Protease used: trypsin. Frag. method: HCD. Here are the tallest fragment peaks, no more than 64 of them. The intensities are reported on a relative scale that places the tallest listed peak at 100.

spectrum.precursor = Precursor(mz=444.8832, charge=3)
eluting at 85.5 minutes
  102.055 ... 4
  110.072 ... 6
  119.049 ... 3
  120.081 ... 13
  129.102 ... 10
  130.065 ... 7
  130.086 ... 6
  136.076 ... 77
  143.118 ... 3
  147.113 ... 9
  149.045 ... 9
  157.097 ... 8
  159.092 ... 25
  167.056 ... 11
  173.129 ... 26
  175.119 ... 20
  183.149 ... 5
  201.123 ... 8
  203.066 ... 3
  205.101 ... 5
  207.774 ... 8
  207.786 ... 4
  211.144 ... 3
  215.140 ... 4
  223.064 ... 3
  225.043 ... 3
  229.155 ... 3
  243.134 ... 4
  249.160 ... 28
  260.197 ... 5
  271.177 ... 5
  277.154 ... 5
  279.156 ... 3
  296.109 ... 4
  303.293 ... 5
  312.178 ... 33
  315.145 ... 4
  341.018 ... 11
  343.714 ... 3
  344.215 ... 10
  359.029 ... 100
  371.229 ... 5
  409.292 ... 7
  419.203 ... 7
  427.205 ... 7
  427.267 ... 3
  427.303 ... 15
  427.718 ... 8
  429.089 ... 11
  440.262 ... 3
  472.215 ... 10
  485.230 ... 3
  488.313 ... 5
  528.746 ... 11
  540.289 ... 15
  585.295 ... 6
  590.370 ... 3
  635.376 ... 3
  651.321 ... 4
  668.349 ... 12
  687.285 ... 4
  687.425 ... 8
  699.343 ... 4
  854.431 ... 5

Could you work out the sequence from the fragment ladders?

The neutral mass calculated from the precursor m/z 444.8832 and charge 3+ is 1331.628 Da.

The y ladder begins at 19.018 (water plus a proton) and is read from the C-terminus:
y1 175.119: +156.101 = R
y2 312.178: +137.059 = H
y3 427.205: +115.027 = D
y4 540.289: +113.084 = L/I
y5 668.349: +128.060 = Q
y6 854.431: +186.082 = W
Final y -> MH+: 478.20 = an unread stretch

Sequence with mass gaps: (478.20 Da)WQLDHR. Any L could be I.

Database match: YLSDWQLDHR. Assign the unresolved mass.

The gap of 478.20 is YLSD, calculated 478.206.
Whole peptide: calculated 1331.626 Da, measured 1331.628.

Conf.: 99%
Fragment ions: 110.07 is immonium H, 136.08 is immonium Y, 159.09 is immonium W, 173.13 is internal LS-28, 175.12 is y1, 201.12 is internal LS, 203.07 is internal SD, 205.10 is y3-18(2+), 249.16 is a2, 277.15 is b2, 312.18 is y2, 315.15 is internal WQ, 419.20 is y6-17(2+), 427.21 is y3, 427.72 is y6(2+), 485.23 is y7(2+), 528.75 is y8(2+), 540.29 is y4, 585.30 is y9(2+), 651.32 is y5-17, 668.35 is y5, 854.43 is y6